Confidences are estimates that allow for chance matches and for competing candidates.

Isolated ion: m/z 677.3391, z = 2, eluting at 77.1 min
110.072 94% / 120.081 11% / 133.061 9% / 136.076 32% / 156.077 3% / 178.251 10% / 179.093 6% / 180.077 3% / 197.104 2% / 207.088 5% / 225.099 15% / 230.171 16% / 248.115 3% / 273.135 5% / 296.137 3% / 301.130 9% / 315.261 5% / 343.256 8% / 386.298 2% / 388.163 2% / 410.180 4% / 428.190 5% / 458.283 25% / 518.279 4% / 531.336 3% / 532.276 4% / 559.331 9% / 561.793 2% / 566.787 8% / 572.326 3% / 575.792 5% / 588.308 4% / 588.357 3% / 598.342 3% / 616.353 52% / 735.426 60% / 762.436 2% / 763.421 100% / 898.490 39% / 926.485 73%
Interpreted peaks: y1 (133.061) | y4 (428.190) | b1 (343.256) | b2 (458.283) | b3 (559.331) | b4 (616.353) | b5 (763.421) | b6 (926.485) | b7(2+) (532.276) | b8(2+) (575.792) | y4-H2O (410.180) | b4-H2O (598.342) | b8-H2O(2+) (566.787) | a1 (315.261) | a3 (531.336) | a4 (588.357) | a5 (735.426) | a6 (898.490) | int HS-CO (197.104) | int HS-H2O (207.088) | int HS (225.099) | int YH-CO (273.135) | int HSA (296.137) | int YH (301.130) | int YHS (388.163) | immonium H (110.072) | immonium F (120.081) | immonium Y (136.076) | whole tag (230.171)
Rank 1: [+229.1629]-LDTGFYHSAN - 99%
Mods: a TMT 6/10/11-plex tag on the N-terminus
Chemical formula: C58[13C]4H89N14[15N]O19
Theoretical neutral mass: 1352.6564 Da
Precursor mass error: +5.4 ppm
Share of listed intensity explained: 93%
Cleavages seen: 9 of 9
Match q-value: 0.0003
Protein: Diguanylate cyclase (Dhaf_3467, B8FQ24)
Residues: 53-62
Species: Desulfitobacterium hafniense
Cleavage: one end was not made by the enzyme
Residues whose order the peaks leave open: none

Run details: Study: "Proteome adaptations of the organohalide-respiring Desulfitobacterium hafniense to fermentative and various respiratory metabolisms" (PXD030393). Sample source (organism): Desulfitobacterium hafniense DCB-2. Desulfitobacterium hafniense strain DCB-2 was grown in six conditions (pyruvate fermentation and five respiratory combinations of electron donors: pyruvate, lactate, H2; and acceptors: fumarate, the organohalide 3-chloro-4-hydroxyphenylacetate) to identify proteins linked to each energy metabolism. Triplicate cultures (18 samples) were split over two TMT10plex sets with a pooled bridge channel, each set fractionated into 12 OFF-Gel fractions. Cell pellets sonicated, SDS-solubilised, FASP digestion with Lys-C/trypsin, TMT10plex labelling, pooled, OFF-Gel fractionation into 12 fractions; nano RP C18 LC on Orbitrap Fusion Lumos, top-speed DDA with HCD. Conditions of this sample: strain: DCB-2; material: cells; extract: OFF-Gel peptide fraction; fraction: 04. Peptides were generated by digestion with trypsin. The instrument was Orbitrap Fusion Lumos, and the fragmentation method was HCD.